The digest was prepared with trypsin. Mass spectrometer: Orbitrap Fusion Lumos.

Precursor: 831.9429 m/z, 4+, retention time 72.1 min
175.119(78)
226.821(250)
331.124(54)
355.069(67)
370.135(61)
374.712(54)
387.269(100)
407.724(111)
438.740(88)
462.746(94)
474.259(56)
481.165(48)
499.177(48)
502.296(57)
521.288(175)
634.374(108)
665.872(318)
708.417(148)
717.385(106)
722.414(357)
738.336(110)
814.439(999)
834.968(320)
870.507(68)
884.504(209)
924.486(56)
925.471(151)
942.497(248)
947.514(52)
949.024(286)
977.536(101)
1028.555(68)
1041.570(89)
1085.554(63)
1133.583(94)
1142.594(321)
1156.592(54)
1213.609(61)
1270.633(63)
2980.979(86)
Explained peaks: 175.119: y1+ +R; 387.269: y3+ +LV; 502.296: y4+ +D; 717.385: y6+ +SQ; 814.439: y7+ +P; 407.724: y7++; 942.497: y8+ +Q; 1041.570: y9+ +V; 1156.592: y10+ +D; 1213.609: y11+ +G; 1270.633: y12+ +G; 521.288: b2+ +(+304.21)-TD; 634.374: b3+ +I; 947.514: b6+ +NQA; 665.872: b9++ +LNR; 722.414: b10++ +L; 834.968: b12++ +PQ; 884.504: b13++ +V; 949.024: b14++ +E; 977.536: b15++ +G; 1142.594: b19++; 924.486: y8-H2O+; 925.471: y8-NH3+; 462.746: y8-H2O++; 1133.583: b19-H2O++; 331.124: int(SQD)
Putative peptide: (+304.21)-TDINQALNRLPQVEGTGGDVQPSQDLVR 0.99
Mods: a TMTpro tag on the N-terminus | Molecular formula: C134[13C]7H235N41[15N]2O49 | Monoisotopic mass: 3323.7394 Da | Precursor mass error: +0.9 ppm | Residues whose order the peaks leave open: T1-D2, N4-A6, L7-R9, P11-Q12, S23-Q24, L26-V27